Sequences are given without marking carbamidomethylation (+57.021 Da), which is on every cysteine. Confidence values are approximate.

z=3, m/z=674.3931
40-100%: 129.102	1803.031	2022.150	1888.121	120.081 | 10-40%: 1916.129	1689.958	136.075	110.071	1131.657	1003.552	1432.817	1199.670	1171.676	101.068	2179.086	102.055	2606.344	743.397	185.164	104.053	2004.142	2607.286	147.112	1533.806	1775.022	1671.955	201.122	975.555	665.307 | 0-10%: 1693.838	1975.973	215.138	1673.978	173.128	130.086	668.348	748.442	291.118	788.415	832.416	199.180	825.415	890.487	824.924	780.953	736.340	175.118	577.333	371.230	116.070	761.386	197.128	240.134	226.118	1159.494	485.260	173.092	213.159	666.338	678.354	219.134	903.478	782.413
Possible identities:
1. LTERKDFIKTTVKELIS | 99%
Modifications: none
Chemical formula: C91H157N23O28
Calculated monoisotopic mass: 2020.1568 Da
Precursor error: +0.3 ppm
Explained intensity: 42%
Cleavages seen: 10 of 16
From protein: Protein DEK (Dek, Q7TNV0)
Taxon: Mus musculus
Assigned peaks: 102.06 (immonium E), 120.08 (immonium F), 197.13 (b2-H2O), 201.12 (y2-H2O), 215.14 (b2), 219.13 (y2), 371.23 (int(KEL)), 743.40 (b6), 780.95 (b13++), 890.49 (b7), 975.56 (a8), 1003.55 (b8), 1131.66 (b9), 1432.82 (b12), 1671.96 (b14-H2O), 1689.96 (b14), 1803.03 (b15), 1888.12 (a16), 1916.13 (b16)

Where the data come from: Sample: Mus musculus. The peptides under study were measured in the absence of a protease digestion step. Spectra were acquired on Q Exactive.